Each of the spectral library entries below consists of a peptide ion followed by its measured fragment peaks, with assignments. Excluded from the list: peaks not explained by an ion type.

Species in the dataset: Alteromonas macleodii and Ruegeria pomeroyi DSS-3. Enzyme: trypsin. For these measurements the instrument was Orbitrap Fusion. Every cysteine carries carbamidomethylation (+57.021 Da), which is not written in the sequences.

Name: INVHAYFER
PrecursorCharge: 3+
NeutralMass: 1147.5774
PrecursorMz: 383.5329
peaks:
  158.092: 14  # y1-NH3
  175.119: 74  # y1
  228.133: 5  # b2
  304.162: 6  # y2
  308.171: 6  # internal VHA
  351.176: 19  # internal NVH
  411.698: 65  # y6 2+
  434.202: 6  # y3-NH3
  451.228: 20  # y3
  518.260: 5  # y8 2+
  614.290: 52  # y4
  685.329: 100  # y5
  822.387: 41  # y6
Confidence: near certain, 99%

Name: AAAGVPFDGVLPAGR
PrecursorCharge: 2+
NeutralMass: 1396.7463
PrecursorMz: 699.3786
peaks:
  169.097: 5  # internal PA
  169.133: 6  # internal VP-CO
  175.119: 7  # y1
  185.165: 9  # internal VL-CO
  197.128: 14  # internal VP
  200.102: 7  # internal AAG
  213.159: 4  # internal VL
  214.118: 5  # b3
  217.133: 10  # internal PF-CO
  226.119: 4  # internal PAG
  228.134: 9  # internal AGV
  243.143: 6  # a4
  245.128: 4  # internal PF
  254.149: 6  # internal GVP
  271.140: 35  # b4
  299.171: 15  # internal AAGV
  325.186: 10  # internal AGVP
  342.213: 26  # a5
  360.155: 7  # internal PFD
  370.208: 9  # b5
  383.205: 3  # y4-NH3
  400.229: 19  # y4
  513.314: 8  # y5
  514.779: 12  # y10 2+
  516.246: 4  # internal PFDGV
  669.403: 30  # y7
  784.428: 13  # y8
  931.501: 7  # y9
  1028.550: 100  # y10
Confidence: near certain, 99%

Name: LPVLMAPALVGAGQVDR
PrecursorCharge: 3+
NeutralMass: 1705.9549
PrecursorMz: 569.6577
peaks:
  157.097: 6  # internal VG
  157.133: 12  # internal AL-CO
  158.092: 6  # y1-NH3
  169.097: 7  # internal AP
  169.133: 8  # internal PV-CO
  175.119: 36  # y1
  183.149: 3  # a2
  185.129: 3  # internal AL
  186.087: 10  # internal GQ
  197.128: 8  # internal PV
  211.143: 3  # b2
  228.134: 3  # internal QV
  257.125: 3  # internal AGQ
  282.181: 8  # internal PAL
  290.144: 5  # y2
  310.212: 16  # b3
  316.168: 2  # internal LMA
  372.186: 3  # y3-NH3
  389.214: 12  # y3
  423.296: 3  # b4
  441.253: 8  # internal PVLM
  512.287: 16  # internal PVLMA
  517.274: 8  # y4
  554.338: 9  # b5
  574.294: 39  # y5
  625.376: 25  # b6
  645.330: 22  # y6
  702.351: 100  # y7
  793.462: 35  # b8
  801.418: 19  # y8
  906.546: 18  # b9
Confidence: near certain, 99%

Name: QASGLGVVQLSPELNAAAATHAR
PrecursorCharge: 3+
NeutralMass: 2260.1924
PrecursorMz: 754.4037
peaks:
  157.097: 6  # internal GV
  172.108: 14  # a2
  175.119: 13  # y1
  183.076: 8  # b2-NH3
  199.107: 14  # internal PE-CO
  200.102: 15  # b2
  227.102: 35  # internal PE
  228.134: 41  # internal VQ
  242.149: 9  # internal QL
  246.156: 7  # y2
  256.165: 6  # internal GVV
  270.108: 6  # b3-NH3
  311.170: 6  # internal QLS-H2O
  314.134: 11  # internal SPE
  327.129: 24  # b4-NH3
  327.202: 7  # internal VVQ
  329.182: 11  # internal QLS
  340.186: 14  # y7-H2O 2+
  383.215: 12  # y3
  440.210: 17  # b5-NH3
  454.229: 11  # internal PELN
  484.263: 17  # y4
  496.248: 9  # b6-H2O
  497.235: 35  # b6-NH3
  525.266: 9  # internal PELNA
  555.299: 27  # y5
  595.320: 23  # b7-H2O
  596.308: 20  # b7-NH3
  611.319: 32  # y12 2+
  613.329: 18  # b7
  626.336: 44  # y6
  654.835: 13  # y13 2+
  694.387: 14  # b8-H2O
  697.372: 53  # y7
  712.394: 9  # b8
  766.900: 10  # y15-NH3 2+
  768.409: 37  # y8
  822.443: 15  # b9-H2O
  840.453: 12  # b9
  882.452: 54  # y9
  935.528: 6  # b10-H2O
  936.525: 7  # b10-H2O isotope
  995.537: 25  # y10
  1022.563: 10  # b11-H2O
  1124.579: 10  # y11
  1204.610: 11  # y12-NH3
  1221.632: 100  # y12
  1308.663: 42  # y13
  1421.750: 17  # y14
  1549.805: 6  # y15
Confidence: near certain, 99%